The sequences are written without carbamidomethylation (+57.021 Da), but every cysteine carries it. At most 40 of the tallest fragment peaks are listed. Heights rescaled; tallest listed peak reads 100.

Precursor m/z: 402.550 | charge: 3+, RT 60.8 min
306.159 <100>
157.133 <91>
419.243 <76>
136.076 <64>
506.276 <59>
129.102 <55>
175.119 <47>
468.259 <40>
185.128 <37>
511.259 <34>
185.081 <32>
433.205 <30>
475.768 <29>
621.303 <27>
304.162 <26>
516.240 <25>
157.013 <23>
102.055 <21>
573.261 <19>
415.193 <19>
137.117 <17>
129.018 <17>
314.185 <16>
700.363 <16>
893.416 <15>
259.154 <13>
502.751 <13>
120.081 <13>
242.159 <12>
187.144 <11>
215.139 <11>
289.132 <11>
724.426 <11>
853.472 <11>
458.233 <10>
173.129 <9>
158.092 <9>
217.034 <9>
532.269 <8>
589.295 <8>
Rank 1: ALKGTNDSLMR
Probability correct: 99%
Also possible: none
Modifications: none
Theoretical neutral mass: 1204.6234 Da
Share of listed intensity explained: 49%
Bonds covered: 7 of 10
From protein: Desmin (DES, P17661)
Protein positions: 337-347
Protein's organism: Homo sapiens
Measured neutral mass: 1204.628 Da
Assignments: 175.119 y1, 306.159 y2, 419.243 y3, 506.276 y4, 621.303 y5, 893.416 y8, 511.259 y9^2+, 185.128 b2, 700.363 b7, 158.092 y1-17, 289.132 y2-17, 502.751 y9-17^2+, 157.133 a2

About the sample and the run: The sample was sourced from Homo sapiens. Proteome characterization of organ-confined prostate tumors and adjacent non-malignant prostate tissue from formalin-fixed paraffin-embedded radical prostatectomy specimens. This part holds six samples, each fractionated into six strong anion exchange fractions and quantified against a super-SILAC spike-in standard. Sample conditions: material: prostate tissue, FFPE radical prostatectomy; extract: whole cell protein extract, FASP digest; method: super-SILAC spike-in, SAX fractionation, Q Exactive. Fragmentation type: HCD.